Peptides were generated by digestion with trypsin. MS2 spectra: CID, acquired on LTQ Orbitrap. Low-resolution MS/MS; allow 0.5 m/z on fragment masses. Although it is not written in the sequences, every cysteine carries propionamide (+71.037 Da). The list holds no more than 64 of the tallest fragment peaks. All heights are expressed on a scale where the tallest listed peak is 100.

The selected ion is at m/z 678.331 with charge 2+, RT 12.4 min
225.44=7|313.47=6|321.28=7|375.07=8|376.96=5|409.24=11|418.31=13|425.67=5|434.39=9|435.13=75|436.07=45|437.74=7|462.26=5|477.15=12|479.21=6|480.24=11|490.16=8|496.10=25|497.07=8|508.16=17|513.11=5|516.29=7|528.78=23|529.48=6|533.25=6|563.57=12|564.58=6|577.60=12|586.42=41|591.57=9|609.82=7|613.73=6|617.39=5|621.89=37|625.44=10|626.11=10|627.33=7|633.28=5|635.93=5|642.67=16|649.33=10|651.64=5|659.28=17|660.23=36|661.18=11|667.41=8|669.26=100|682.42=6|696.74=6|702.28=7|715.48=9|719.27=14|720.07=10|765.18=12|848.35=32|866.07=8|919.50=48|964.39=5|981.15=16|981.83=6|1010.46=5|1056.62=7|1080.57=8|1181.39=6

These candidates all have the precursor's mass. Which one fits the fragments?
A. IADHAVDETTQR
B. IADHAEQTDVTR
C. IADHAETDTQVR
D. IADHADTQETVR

Select B (IADHAEQTDVTR). Match counts for b and y ions: 11 for A, 16 for B, 10 for C and 11 for D.

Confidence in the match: 99%
Annotated peaks:
375.07 y3
719.27 y6
848.35 y7
919.50 y8
1056.62 y9
528.78 y9++
586.42 y10++
621.89 y11++
508.16 b5
765.18 b7
981.15 b9
1080.57 b10
1181.39 b11
702.28 y6-NH3
964.39 b9-NH3
409.24 a4
480.24 a5
490.16 y4 or b5-H2O
669.26 precursor-H2O++